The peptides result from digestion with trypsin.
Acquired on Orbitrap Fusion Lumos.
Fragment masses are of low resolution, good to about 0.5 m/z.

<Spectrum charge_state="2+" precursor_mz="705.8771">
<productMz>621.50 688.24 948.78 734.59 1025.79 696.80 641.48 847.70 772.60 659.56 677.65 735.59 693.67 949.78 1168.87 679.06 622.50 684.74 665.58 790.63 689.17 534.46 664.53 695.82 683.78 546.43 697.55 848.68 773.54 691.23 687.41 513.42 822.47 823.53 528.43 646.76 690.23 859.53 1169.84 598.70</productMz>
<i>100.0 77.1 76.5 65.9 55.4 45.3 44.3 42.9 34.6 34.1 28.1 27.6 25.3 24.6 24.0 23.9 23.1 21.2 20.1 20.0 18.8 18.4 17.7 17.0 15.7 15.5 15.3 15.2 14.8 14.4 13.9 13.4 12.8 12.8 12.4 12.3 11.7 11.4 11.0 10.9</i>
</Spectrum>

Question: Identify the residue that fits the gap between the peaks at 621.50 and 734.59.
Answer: The gap is 113.09, which matches leucine or isoleucine (L/I), residue mass 113.08.

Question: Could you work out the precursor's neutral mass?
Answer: 1409.740 Da [(m/z − 1.00728) × 2].

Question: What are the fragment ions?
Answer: y_7 621.50; y_10 948.78; y_8 734.59; p-H2O++ 696.80; y_13++ 641.48; y_9 847.70; b_7-H2O 772.60; b_6-H2O 659.56; b_6 677.65; y_8 M+1 735.59; y_10 M+1 949.78; y_12 1168.87; y_7 M+1 622.50; b_7 790.63; y_6 534.46; b_5-H2O 546.43; y_9 M+1 848.68; b_7-H2O M+1 773.54; y_12 M+1 1169.84

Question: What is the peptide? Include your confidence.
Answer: {"ELGYTLISTGGTAK": 0.99}

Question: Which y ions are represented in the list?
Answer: y6, y7, y8, y9, y10, y12 and y13.

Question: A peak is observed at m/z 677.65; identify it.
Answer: The peak at m/z 677.65 is assigned to b_6, which represents the first 6 residues (ELGYTL), charge 1+.